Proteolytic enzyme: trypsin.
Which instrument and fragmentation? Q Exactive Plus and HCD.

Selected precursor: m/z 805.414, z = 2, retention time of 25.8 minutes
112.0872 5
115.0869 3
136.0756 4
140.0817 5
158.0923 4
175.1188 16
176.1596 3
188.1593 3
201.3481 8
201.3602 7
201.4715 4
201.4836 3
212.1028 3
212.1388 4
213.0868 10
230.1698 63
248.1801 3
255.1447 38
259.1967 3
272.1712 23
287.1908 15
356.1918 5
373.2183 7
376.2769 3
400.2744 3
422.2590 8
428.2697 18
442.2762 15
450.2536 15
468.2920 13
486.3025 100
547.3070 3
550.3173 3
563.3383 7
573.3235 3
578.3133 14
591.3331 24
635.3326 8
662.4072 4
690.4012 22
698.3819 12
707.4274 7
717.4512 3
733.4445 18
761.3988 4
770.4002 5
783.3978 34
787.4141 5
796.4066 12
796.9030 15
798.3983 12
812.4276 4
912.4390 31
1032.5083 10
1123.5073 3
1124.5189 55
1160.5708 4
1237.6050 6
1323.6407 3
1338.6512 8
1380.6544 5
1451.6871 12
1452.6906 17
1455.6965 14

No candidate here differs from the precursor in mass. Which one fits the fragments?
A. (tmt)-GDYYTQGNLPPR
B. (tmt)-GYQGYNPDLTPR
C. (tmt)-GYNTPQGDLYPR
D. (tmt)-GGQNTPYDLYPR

B: (tmt)-GYQGYNPDLTPR. Matched b and y ions stand at 5 for A, 18 for B, 7 for C and 5 for D.

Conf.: near certain, 99%
Explained peaks:
mz,ion
175.1188,y1
272.1712,y2
373.2183,y3
486.3025,y4
698.3819,y6
812.4276,y7
1032.5083,y9
1160.5708,y10
1323.6407,y11
287.1908,b1
450.2536,b2
578.3133,b3
635.3326,b4
798.3983,b5
912.4390,b6
1124.5189,b8
1237.6050,b9
1338.6512,b10
158.0923,y1-NH3
255.1447,y2-NH3
356.1918,y3-NH3
468.2920,y4-H2O
259.1967,a1
422.2590,a2
550.3173,a3
770.4002,a5
796.4066,p-H2O²⁺
796.9030,p-NH3²⁺
212.1028,internal NP
213.0868,internal PD
112.0872,immonium R-NH3
136.0756,immonium Y
230.1698,tag ion